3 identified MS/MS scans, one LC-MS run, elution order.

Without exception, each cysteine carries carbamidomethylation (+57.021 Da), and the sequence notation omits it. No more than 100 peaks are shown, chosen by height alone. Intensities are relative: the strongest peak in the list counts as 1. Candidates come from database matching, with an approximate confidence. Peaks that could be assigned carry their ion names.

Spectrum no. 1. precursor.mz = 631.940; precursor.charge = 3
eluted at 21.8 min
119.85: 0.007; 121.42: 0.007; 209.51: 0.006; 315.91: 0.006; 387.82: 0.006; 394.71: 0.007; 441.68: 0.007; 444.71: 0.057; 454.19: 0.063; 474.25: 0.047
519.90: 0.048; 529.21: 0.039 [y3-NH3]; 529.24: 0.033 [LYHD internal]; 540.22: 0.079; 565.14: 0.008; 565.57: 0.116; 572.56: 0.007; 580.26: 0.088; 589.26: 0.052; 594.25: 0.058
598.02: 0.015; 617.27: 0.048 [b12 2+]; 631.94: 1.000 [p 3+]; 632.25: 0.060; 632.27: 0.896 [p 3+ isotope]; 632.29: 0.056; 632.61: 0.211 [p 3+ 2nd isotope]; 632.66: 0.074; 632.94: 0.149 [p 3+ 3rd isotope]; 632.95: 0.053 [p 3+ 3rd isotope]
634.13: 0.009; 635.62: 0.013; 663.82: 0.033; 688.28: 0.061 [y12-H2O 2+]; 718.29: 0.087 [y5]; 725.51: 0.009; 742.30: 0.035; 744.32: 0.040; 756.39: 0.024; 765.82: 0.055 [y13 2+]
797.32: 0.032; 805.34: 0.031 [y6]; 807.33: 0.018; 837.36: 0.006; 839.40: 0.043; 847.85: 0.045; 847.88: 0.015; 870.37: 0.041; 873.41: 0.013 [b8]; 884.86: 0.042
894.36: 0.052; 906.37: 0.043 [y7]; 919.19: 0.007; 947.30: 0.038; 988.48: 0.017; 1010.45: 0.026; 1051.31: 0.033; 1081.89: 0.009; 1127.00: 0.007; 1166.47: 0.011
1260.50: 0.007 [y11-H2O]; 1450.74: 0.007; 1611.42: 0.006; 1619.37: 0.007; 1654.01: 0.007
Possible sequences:
  SLYHDISGDTSGDY(ph)RK (prob. 90%)
PTMs: phosphorylation on Y14; Calculated mass: 1892.7942 Da; From protein: Annexin A11 (ANXA11, P50995)

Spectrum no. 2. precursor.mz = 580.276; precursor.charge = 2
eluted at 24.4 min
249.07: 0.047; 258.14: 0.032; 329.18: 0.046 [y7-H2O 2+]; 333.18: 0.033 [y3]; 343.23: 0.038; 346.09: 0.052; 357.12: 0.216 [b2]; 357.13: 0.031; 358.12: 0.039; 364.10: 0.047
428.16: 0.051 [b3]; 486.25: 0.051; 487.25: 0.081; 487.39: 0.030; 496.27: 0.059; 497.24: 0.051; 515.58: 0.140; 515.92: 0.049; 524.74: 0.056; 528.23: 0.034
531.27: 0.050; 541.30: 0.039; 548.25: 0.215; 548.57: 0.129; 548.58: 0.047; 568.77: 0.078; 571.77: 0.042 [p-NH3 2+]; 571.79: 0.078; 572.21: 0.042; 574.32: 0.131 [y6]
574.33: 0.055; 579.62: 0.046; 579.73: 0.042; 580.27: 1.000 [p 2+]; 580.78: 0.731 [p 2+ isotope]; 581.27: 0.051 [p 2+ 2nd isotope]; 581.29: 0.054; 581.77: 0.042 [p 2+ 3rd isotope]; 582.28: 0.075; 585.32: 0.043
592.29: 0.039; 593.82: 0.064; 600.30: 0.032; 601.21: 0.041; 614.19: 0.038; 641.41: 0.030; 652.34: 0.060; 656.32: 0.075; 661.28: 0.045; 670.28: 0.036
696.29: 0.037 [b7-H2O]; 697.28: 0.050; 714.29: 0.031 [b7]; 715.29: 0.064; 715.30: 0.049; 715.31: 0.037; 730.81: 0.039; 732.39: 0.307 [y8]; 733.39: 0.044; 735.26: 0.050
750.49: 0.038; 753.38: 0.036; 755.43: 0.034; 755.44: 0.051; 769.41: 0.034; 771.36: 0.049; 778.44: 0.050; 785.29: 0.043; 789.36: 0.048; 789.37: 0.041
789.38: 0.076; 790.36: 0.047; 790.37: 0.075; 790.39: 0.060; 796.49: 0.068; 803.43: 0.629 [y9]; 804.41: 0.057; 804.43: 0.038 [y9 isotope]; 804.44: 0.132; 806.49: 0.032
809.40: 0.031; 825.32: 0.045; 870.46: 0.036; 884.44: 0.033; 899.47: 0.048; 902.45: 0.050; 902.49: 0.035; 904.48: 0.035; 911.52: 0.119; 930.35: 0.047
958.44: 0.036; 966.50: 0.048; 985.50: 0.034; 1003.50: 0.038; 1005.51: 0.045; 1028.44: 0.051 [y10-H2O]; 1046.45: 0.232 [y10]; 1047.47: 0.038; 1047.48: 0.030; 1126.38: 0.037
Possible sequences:
  IY(ph)AGTGALEGK (prob. 99%)
PTMs: phosphorylation on Y2; Calculated mass: 1158.5322 Da; From protein: Synaptojanin-1 (SYNJ1, O43426)
Apparently also in the isolation window: GVTIKPTVDDD/2 at m/z 580.30, with y3 at 364.10; y7 at 789.37; b8 at 796.49; y8 at 902.45; b9 at 911.52; y9 at 1003.50

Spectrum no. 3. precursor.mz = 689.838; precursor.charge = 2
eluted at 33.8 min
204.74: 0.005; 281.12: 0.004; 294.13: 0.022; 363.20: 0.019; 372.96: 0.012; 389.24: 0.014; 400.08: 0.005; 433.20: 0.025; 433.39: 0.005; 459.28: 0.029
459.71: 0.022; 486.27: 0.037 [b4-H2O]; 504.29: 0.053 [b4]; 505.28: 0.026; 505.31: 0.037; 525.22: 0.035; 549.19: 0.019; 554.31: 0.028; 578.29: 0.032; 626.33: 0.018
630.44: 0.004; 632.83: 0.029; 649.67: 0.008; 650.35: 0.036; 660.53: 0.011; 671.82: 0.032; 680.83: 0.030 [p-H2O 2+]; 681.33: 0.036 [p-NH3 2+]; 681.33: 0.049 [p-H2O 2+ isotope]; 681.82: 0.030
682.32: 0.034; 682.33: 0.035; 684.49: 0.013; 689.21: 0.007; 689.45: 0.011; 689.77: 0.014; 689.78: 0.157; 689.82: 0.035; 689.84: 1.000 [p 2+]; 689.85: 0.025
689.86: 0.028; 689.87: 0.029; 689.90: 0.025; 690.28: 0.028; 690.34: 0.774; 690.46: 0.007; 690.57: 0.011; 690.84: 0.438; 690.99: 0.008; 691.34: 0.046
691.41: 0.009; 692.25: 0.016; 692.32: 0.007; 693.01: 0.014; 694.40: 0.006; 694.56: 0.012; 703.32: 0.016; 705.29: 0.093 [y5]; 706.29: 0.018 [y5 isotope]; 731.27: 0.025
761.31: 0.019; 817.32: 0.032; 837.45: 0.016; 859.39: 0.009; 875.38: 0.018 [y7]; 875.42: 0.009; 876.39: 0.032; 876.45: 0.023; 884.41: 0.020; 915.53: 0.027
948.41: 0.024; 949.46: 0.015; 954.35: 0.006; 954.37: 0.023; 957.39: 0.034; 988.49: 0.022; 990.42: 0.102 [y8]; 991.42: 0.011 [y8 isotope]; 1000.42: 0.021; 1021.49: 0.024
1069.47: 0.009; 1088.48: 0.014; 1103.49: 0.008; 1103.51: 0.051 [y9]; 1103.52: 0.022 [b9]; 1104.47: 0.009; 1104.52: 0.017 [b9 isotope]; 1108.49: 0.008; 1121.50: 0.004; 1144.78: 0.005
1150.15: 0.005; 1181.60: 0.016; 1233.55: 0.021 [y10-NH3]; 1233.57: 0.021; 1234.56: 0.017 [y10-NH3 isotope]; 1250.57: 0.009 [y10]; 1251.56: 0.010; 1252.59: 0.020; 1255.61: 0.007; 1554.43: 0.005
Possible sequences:
  KFLDGIY(ph)VSEK (prob. 99%)
PTMs: phosphorylation on Y7; Calculated mass: 1377.6581 Da; From protein: Large ribosomal subunit protein uL6 (RPL9, P32969)

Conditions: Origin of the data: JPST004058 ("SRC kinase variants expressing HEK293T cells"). The biological source of the sample is Homo sapiens. Sample conditions: strain: HEK293T; material: cell lysate; extract: TiO2 phosphopeptide enrichment. For digestion, trypsin was used.